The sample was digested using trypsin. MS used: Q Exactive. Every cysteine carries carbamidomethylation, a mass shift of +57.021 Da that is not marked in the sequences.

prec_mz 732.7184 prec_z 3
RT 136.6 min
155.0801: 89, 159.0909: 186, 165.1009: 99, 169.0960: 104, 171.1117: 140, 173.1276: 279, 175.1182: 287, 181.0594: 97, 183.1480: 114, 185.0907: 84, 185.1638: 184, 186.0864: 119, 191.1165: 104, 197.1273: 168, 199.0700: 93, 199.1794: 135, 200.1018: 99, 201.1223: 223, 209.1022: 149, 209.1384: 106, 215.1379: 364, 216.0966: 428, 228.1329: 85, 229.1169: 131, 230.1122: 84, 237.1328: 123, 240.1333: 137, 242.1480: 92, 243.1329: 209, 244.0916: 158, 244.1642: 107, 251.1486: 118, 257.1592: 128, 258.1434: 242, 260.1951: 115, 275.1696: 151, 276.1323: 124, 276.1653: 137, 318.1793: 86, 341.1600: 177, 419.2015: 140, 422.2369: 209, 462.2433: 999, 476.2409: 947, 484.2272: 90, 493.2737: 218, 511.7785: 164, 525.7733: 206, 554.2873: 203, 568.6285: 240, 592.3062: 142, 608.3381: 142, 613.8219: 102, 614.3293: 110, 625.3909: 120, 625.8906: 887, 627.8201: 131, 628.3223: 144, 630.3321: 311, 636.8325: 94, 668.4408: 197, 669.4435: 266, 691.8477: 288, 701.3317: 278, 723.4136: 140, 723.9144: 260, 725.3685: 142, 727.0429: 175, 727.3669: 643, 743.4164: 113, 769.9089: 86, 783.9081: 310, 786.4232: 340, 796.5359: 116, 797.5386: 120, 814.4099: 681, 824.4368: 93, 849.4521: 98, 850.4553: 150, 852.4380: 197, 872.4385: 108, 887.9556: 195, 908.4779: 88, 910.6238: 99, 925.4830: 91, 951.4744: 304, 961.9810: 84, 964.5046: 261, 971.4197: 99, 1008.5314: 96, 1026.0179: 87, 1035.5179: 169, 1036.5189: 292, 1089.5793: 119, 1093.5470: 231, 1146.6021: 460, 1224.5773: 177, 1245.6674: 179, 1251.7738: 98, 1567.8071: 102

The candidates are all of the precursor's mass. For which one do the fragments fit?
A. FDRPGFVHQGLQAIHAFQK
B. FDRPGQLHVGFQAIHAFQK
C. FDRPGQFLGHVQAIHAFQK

B = FDRPGQLHVGFQAIHAFQK.

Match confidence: 99%
Ion assignments: 275.17 -> y2 | 422.24 -> y3 | 493.27 -> y4 | 630.33 -> y5 | 743.42 -> y6 | 1089.58 -> y9 | 1146.60 -> y10 | 1245.67 -> y11 | 419.20 -> b3 | 701.33 -> b6 | 814.41 -> b7 | 951.47 -> b8 | 476.24 -> b8++ | 525.77 -> b9++ | 554.29 -> b10++ | 627.82 -> b11++ | 691.85 -> b12++ | 727.37 -> b13++ | 783.91 -> b14++ | 852.44 -> b15++ | 887.96 -> b16++ | 257.16 -> y2-H2O | 258.14 -> y2-NH3 | 925.48 -> y8-NH3 | 786.42 -> a7 | 727.04 -> p-NH3+++ | 484.23 -> HAFQ internal | 628.32 -> b11++ M+1